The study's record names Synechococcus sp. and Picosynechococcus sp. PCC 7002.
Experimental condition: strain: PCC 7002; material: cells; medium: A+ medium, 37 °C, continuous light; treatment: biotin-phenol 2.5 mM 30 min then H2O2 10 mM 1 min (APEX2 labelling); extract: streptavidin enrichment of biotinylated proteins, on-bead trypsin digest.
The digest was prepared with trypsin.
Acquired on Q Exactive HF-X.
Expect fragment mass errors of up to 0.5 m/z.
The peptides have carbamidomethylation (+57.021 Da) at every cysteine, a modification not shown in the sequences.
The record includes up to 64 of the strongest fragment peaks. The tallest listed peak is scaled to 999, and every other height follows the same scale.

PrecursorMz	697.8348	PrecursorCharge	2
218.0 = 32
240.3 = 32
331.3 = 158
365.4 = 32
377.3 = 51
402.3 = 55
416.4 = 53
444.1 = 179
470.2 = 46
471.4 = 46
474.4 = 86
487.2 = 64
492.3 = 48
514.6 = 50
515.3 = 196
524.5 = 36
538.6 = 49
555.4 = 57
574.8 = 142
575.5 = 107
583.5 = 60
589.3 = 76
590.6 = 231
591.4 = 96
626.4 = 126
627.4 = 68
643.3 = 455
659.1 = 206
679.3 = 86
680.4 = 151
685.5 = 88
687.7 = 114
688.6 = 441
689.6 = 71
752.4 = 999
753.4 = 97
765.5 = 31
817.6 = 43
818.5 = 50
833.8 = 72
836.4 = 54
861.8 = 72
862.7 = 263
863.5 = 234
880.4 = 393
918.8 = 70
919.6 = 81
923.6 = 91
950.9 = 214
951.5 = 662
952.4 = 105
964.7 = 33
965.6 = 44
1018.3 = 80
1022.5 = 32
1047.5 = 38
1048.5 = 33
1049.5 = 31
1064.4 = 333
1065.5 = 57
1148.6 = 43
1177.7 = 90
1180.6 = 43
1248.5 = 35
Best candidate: GCLIAQPYDTEK
Chance of being right: 99%
Formula: C60H95N15O21S
Intensity explained: 58%
Backbone bonds with an ion: 8 of 11
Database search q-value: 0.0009
Residues whose order the peaks leave open: G1-C2, P7-Y8, T10-E11
Peak assignments:
m/z 377.3: y3
m/z 492.3: y4
m/z 752.4: y6
m/z 880.4: y7
m/z 951.5: y8
m/z 1064.4: y9
m/z 1177.7: y10
m/z 589.3: y10²⁺
m/z 218.0: b2
m/z 331.3: b3
m/z 444.1: b4
m/z 515.3: b5
m/z 643.3: b6
m/z 1248.5: b11
m/z 1047.5: y9-NH3
m/z 626.4: b6-NH3
m/z 416.4: a4
m/z 487.2: a5
m/z 688.6: p-H2O²⁺
m/z 627.4: b6-NH3 iso1
m/z 753.4: y6 iso1
m/z 952.4: y8 iso1
m/z 1065.5: y9 iso1